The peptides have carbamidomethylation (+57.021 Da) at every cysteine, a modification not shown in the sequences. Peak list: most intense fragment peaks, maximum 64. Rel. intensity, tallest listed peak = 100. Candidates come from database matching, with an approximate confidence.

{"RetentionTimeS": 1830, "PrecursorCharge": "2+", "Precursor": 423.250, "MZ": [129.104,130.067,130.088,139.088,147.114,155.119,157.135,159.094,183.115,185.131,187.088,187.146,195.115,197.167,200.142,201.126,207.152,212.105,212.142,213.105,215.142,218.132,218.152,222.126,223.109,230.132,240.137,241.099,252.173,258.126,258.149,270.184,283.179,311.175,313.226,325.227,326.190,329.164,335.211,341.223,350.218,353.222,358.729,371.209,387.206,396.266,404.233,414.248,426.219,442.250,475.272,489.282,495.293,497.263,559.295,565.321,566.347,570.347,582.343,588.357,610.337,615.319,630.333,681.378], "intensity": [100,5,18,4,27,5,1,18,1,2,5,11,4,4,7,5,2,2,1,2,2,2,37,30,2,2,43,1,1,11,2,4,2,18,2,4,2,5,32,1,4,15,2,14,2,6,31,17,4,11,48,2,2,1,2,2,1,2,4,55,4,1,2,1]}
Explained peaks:
147.114 y1
218.152 y2
404.233 y3
475.272 y4
588.357 y5
358.729 y6++
258.149 b2
129.104 y1-H2O
130.088 y1-NH3
200.142 y2-H2O
201.126 y2-NH3
387.206 y3-NH3
350.218 y6-NH3++
240.137 b2-H2O
353.222 b3-H2O
610.337 b5-H2O
681.378 b6-H2O
414.248 parent-H2O++
157.135 int. LA-CO
185.131 int. LA
230.132 int. AW-CO
258.126 int. AW
313.226 int. KLA
329.164 int. AWA
371.209 int. LAW
442.250 int. LAWA
159.094 imm(W)
Ranking:
- EKLAWAK (0.99)
Explained intensity: 74%
Cleavages seen: 6 of 6
Protein match: Hydroxyacylglutathione hydrolase, mitochondrial (HAGH, Q16775)
Measured neutral mass: 844.485 Da
Residues whose order the peaks leave open: none

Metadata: Sample species: Homo sapiens. The enzyme used for digestion was trypsin. Fragmentation type: HCD.